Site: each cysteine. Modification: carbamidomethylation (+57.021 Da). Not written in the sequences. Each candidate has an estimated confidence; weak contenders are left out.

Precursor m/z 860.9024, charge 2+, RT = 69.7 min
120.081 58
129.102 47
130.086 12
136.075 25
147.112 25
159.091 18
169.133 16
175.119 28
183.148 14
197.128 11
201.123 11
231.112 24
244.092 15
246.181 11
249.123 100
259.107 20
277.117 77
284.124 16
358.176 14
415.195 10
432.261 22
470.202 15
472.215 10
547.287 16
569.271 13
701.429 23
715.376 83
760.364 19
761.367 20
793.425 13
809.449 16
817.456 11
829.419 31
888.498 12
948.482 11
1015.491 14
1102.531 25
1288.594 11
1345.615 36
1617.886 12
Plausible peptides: {"EFVGGESWNPADWVK": "99%"}
Theoretical neutral mass: 1719.7893 Da | Mass error: +0.6 ppm | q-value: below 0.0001 | Order not fixed by the main ion series: E1-F2, G5-E6, P10-A11
Matched peaks:
120.081 58 F immonium
129.102 47 y1-H2O
130.086 12 y1-NH3
136.075 25 unassigned
147.112 25 y1
159.091 18 W immonium
169.133 16 unassigned
175.119 28 unassigned
183.148 14 unassigned
197.128 11 unassigned
201.123 11 unassigned
231.112 24 unassigned
244.092 15 int(GGE)
246.181 11 y2
249.123 100 a2
259.107 20 b2-H2O
277.117 77 b2
284.124 16 int(PAD)
358.176 14 b3-H2O
415.195 10 b4-H2O
432.261 22 y3
470.202 15 int(PADW)
472.215 10 b5-H2O
547.287 16 y4
569.271 13 int(PADWV)
701.429 23 unassigned
715.376 83 y6
760.364 19 unassigned
761.367 20 unassigned
793.425 13 unassigned
809.449 16 unassigned
817.456 11 unassigned
829.419 31 y7
888.498 12 unassigned
948.482 11 unassigned
1015.491 14 y8
1102.531 25 y9
1288.594 11 y11
1345.615 36 y12
1617.886 12 unassigned

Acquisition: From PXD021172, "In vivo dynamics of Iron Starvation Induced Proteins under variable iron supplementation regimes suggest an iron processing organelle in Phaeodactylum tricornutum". The sample was sourced from Phaeodactylum tricornutum. Sample details: material: cells. Digestion was done with trypsin. The instrument in this experiment was Q Exactive Plus.